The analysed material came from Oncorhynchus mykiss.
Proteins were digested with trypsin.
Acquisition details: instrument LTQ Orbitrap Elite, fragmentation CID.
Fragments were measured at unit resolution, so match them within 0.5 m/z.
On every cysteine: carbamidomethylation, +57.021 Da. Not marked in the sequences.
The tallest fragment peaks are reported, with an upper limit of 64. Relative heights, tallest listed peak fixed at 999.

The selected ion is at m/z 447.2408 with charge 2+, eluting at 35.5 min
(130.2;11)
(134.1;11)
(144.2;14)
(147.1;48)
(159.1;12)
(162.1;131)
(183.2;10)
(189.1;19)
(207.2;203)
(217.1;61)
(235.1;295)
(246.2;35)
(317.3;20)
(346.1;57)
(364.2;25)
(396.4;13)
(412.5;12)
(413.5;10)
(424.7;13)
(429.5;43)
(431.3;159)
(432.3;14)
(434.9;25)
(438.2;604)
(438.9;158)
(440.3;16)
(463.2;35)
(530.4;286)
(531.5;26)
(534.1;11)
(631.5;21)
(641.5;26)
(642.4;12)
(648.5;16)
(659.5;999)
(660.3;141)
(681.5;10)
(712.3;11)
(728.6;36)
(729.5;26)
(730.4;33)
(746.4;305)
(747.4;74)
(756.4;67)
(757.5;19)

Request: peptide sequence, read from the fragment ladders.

A neutral mass of 892.467 Da follows from the precursor at m/z 447.2408 with charge 2+.

y series, reading in from the C-terminus, initial value water plus a proton (19.018):
y1 147.1: +128.1 = K/Q
y2 246.2: +99.1 = V
y3 317.3: +71.1 = A
y4 431.3: +114.0 = N
y5 530.4: +99.1 = V
y6 659.5: +129.1 = E
y7 746.4: +86.9 = S
From the last y ion to the whole peptide (MH+): 147.1 = F

b series, read from the N-terminus, starting from a proton (1.007):
b2 235.1: +234.1 = a gap that may be A + Y, or F + S, or H + P, or M(+15.99) + S (this step gives no order)
b3 364.2: +129.1 = E
b4 463.2: +99.0 = V
b 747.4: +284.2 = a gap that may be F + H, or H + M(+15.99), or K/Q + R (this step gives no order)
What remains between the final b ion and the whole peptide (MH+, less water)? 128.1 = K/Q

With a calculated mass of 892.465 Da, FSEVNAVK is the matched peptide. These steps cannot tell K from Q.

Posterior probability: 0.99
Peaks accounted for:
mz,ion
147.1,y1
246.2,y2
317.3,y3
431.3,y4
530.4,y5
659.5,y6
746.4,y7
235.1,b2
364.2,b3
463.2,b4
747.4,b7
217.1,b2-H2O
346.1,b3-H2O
730.4,b7-NH3
207.2,a2
438.2,precursor-H2O++
432.3,y4 isotope
531.5,y5 isotope
660.3,y6 isotope